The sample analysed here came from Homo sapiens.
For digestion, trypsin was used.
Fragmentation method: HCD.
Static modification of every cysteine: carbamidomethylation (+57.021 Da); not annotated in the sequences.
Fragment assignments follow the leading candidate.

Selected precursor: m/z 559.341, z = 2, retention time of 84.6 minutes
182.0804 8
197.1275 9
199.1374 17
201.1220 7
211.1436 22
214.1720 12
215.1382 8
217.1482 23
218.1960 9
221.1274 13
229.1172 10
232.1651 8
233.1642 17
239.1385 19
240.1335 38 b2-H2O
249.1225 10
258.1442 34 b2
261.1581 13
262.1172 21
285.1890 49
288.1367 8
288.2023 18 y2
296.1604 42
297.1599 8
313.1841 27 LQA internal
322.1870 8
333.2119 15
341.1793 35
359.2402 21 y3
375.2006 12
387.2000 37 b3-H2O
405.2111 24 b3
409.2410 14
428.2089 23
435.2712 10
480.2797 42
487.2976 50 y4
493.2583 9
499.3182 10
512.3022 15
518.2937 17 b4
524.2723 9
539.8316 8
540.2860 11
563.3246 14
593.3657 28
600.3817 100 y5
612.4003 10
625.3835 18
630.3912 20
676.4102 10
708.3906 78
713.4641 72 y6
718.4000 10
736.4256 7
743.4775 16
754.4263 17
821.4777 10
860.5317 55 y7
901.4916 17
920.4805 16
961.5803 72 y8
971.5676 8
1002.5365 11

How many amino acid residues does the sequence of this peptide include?
9 residues in total.

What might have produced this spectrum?
(carb)-ITFLLQAIR (0.99)

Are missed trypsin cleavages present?
Zero missed sites.

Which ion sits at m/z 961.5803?
The peak at m/z 961.5803 belongs to y8, i.e. the last 8 residues (TFLLQAIR), charge 1+.

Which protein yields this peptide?
Importin-5 (IPO5, O00410), residues 42 to 50.

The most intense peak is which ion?
The ion at m/z 600.3817 is y5, corresponding to the last 5 residues (LQAIR), charge 1+.